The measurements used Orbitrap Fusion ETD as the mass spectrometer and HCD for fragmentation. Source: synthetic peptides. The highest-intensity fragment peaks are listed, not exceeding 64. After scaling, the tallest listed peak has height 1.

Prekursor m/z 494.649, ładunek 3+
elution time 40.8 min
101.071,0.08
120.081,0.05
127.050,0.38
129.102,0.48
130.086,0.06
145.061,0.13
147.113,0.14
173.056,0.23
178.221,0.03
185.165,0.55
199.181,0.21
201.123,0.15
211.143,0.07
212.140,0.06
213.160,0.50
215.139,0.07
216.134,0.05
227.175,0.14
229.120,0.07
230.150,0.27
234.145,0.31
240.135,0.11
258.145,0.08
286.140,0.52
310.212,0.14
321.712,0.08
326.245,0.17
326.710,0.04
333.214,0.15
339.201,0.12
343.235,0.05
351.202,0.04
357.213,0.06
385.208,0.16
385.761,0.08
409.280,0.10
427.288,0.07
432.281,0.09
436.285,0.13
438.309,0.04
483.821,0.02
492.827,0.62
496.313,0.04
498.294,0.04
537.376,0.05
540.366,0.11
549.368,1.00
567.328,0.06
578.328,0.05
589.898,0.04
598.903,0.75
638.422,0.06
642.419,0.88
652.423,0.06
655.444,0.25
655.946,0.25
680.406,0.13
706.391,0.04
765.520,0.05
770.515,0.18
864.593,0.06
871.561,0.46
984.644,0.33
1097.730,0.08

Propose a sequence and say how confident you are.
GDIVILTKPLVVSK - very high, 99%

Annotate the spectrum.
129.102 is y(1)-H2O | 130.086 is y(1)-NH3 | 145.061 is a(2) | 147.113 is y(1) | 173.056 is b(2) | 185.165 is internal-IV-CO | 199.181 is internal-IL-CO | 201.123 is internal-DI-CO | 211.143 is internal-PL | 212.140 is internal-TK-H2O | 213.160 is internal-IV | 215.139 is internal-LT | 216.134 is y(2)-H2O | 227.175 is internal-IL | 229.120 is internal-DI | 230.150 is internal-TK | 234.145 is y(2) | 258.145 is a(3) | 286.140 is b(3) | 310.212 is internal-PLV | 321.712 is y(6)^2 | 326.245 is internal-IVI | 333.214 is y(3) | 343.235 is internal-LTK | 357.213 is a(4) | 385.208 is b(4) | 385.761 is y(7)^2 | 409.280 is internal-PLVV | 427.288 is internal-VILT | 432.281 is y(4) | 436.285 is y(8)^2 | 438.309 is internal-KPLV | 483.821 is y(9)-H2O^2 | 492.827 is y(9)^2 | 496.313 is internal-PLVVS | 498.294 is b(5) | 540.366 is y(10)-H2O^2 | 549.368 is y(10)^2 | 589.898 is y(11)-H2O^2 | 598.903 is y(11)^2 | 642.419 is y(6) | 655.444 is y(12)^2 | 655.946 is y(12)^2 isotope | 770.515 is y(7) | 871.561 is y(8) | 984.644 is y(9) | 1097.730 is y(10)

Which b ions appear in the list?
b2, b3, b4 and b5.

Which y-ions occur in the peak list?
y1, y2, y3, y4, y6, y7, y8, y9, y10, y11 and y12.

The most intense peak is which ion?
Ion y(10)^2 is the peak at m/z 549.368: the last 10 residues (ILTKPLVVSK), charge 2+.